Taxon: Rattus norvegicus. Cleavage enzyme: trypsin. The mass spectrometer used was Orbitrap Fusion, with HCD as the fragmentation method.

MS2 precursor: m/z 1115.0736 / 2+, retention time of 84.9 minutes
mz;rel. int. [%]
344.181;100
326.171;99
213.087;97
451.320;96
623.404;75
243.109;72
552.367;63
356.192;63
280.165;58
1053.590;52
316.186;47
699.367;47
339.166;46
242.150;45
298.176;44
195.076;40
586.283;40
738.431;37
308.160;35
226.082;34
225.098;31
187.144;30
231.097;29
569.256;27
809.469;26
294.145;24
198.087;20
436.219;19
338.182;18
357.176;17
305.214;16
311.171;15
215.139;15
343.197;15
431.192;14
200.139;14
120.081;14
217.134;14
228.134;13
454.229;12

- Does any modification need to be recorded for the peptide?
  Yes, this peptide has acetylation on the N-terminus and a TMTpro tag on K17.

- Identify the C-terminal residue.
  Lysine, written K.

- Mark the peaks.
  451.320	y1 +K[TMTpro]
552.367	y2 +T
623.404	y3 +A
738.431	y4 +D
809.469	y5 +A
1053.590	y7 +PF
231.097	b2 +[Acetyl]-ST
344.181	b3 +I
586.283	b5 +QN
699.367	b6 +L
213.087	b2-18
326.171	b3-18
454.229	b4-18
569.256	b5-17
316.186	a3
187.144	int(TI-28)
200.139	int(NL-28)
215.139	int(TI)
228.134	int(NL)
242.150	int(IQ)
243.109	int(QN)
343.197	int(TIQ)
356.192	int(IQN)
431.192	int(DPFA)
120.081	F immonium
305.214	tag ion

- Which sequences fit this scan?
  - [Acetyl]-STIQNLQSFDPFADATK[TMTpro] [99%]

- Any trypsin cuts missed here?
  None were missed.

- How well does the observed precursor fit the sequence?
  With a calculated m/z of 1115.0716, the error comes to +1.8 ppm.